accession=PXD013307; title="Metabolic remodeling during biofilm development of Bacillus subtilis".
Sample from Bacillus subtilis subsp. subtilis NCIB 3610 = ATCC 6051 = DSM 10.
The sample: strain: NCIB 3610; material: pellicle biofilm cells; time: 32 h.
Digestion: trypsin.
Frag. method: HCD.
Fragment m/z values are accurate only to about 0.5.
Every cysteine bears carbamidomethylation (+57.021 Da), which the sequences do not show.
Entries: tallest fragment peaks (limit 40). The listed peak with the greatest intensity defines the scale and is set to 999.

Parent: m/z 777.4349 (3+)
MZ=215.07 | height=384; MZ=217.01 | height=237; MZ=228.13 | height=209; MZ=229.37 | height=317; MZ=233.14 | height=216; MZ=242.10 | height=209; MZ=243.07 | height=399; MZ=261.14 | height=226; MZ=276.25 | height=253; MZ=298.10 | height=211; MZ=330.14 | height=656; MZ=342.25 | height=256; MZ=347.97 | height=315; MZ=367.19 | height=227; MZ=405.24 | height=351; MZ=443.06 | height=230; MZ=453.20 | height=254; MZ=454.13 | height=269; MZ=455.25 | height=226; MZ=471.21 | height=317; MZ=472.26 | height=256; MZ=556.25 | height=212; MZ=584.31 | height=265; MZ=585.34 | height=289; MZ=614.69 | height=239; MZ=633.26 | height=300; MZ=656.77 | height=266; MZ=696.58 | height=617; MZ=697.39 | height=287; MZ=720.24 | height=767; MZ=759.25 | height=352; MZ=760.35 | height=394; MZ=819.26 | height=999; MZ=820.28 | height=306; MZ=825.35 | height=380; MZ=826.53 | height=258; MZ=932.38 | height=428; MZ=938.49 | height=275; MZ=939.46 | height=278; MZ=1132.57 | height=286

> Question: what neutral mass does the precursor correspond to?
First m/z − 1.00728, then × 3: 2329.283 Da.

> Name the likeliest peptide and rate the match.
ELLDLLQLPYSIIVSEVEEK
Certainty: 90%

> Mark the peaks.
m/z 819.26: y7+
m/z 720.24: y6+
m/z 696.58: y12++
m/z 932.38: y8+
m/z 243.07: b2+
m/z 215.07: a2+
m/z 825.35: b7+
m/z 405.24: y3+
m/z 471.21: b4+
m/z 820.28: y7+ isotope
m/z 633.26: y5+
m/z 1132.57: y10+
m/z 938.49: b8+
m/z 584.31: b5+
m/z 826.53: b7+ isotope
m/z 453.20: b4-H2O+
m/z 276.25: y2+
m/z 556.25: a5+

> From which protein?
dTTP/UTP pyrophosphatase (maf, Q02169), residues 16 to 35.

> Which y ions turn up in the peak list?
y2, y3, y5, y6, y7, y8, y10 and y12.